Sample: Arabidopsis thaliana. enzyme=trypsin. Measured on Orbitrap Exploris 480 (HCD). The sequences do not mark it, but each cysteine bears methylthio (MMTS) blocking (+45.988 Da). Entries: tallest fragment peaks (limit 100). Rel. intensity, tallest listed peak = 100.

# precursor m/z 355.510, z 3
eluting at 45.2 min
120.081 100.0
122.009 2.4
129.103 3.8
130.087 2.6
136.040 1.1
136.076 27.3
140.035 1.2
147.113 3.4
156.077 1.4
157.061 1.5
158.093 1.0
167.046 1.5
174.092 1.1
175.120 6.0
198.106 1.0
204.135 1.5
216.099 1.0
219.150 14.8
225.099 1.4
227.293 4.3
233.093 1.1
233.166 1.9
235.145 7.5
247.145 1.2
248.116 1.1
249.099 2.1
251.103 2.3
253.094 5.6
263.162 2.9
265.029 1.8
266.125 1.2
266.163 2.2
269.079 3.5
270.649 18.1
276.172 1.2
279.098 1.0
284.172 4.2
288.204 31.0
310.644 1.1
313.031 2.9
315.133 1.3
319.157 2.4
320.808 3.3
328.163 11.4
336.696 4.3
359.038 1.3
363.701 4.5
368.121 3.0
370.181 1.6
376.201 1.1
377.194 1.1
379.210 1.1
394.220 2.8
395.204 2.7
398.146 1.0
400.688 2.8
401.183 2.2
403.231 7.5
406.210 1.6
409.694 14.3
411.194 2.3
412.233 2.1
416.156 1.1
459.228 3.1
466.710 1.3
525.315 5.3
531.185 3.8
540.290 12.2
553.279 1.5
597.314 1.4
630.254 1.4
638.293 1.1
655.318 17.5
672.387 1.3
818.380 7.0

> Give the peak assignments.
120.081 -> imm F | 136.076 -> imm Y | 158.093 -> y1-NH3 | 175.120 -> y1 | 219.150 -> a2 | 225.099 -> internal DH-CO | 247.145 -> b2 | 251.103 -> internal YD-CO | 253.094 -> internal DH | 270.649 -> y4++ | 279.098 -> internal YD | 288.204 -> y2 | 319.157 -> y5-H2O++ | 328.163 -> y5++ | 368.121 -> internal DHD | 400.688 -> y6-H2O++ | 401.183 -> y6-NH3++ | 403.231 -> y3 | 409.694 -> y6++ | 416.156 -> internal YDH | 459.228 -> y7++ | 531.185 -> internal YDHD | 540.290 -> y4 | 638.293 -> y5-NH3 | 655.318 -> y5 | 818.380 -> y6

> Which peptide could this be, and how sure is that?
FVYDHDIR
Assignment confidence: 99%

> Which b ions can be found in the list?
b2.

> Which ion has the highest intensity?
m/z 120.081 is identified as imm F, representing the immonium ion of phenylalanine.